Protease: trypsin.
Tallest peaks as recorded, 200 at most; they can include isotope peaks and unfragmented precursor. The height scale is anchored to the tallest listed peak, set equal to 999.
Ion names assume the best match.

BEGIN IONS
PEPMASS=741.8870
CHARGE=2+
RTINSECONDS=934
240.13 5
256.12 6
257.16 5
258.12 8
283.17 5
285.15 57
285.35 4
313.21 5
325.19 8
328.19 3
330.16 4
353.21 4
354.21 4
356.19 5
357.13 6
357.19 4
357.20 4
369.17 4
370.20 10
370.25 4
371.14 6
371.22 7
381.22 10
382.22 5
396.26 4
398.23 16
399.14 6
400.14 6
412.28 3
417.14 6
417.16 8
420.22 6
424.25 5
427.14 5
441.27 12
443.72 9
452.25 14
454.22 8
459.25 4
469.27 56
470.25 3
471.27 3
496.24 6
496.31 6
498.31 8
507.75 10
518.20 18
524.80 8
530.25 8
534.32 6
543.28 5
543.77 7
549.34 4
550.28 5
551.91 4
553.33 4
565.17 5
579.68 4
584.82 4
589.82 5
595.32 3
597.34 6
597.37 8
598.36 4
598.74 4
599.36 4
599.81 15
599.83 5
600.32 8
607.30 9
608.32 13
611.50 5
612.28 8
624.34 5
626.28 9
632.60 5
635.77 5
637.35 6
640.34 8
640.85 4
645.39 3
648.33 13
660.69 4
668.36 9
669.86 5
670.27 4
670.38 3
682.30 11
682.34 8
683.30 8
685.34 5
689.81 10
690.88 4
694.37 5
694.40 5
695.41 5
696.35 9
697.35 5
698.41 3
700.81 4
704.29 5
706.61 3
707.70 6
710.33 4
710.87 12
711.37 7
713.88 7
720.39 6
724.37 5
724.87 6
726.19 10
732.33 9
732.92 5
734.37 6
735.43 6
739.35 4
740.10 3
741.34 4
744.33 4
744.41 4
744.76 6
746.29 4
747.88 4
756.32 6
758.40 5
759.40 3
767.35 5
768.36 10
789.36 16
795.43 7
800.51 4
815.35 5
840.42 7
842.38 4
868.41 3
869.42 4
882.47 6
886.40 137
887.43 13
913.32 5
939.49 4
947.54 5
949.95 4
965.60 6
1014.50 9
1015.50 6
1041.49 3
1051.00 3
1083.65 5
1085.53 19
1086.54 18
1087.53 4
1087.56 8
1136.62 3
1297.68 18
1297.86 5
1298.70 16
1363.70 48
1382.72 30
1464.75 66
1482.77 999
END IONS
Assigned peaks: {"417.16": "y3 +C[Carbamidomethyl]HT", "518.20": "y4 +T", "732.33": "y6 +TL", "789.36": "y7 +G", "886.40": "y8 +P", "1014.50": "y9 +K", "507.75": "y9++", "1085.53": "y10 +A", "543.28": "y10++", "599.81": "y11++ +L", "1297.68": "y12 +V", "285.15": "b3 +GQV", "398.23": "b4 +L", "469.27": "b5 +A", "597.37": "b6 +K", "1363.70": "b13", "399.14": "y3-H2O", "640.34": "y12-H2O++", "452.25": "b5-NH3", "947.54": "b10-H2O", "524.80": "b11-H2O++", "257.16": "a3", "1482.77": "precursor", "256.12": "int PGT", "283.17": "int KPG", "354.21": "int AKPG", "470.25": "int PGTLT", "600.32": "y11++ M+1", "1015.50": "y9 M+1"}
Candidate: GQVLAKPGTLTC[Carbamidomethyl]HT
Match probability: 0.99
Elemental formula: C63H107N19O20S
Calculated mass: 1481.7660 Da
Mass error: -4.4 ppm
Bond coverage: 10 of 13
Order not fixed by the main ion series: G1-Q2, T9-L10, C12-H13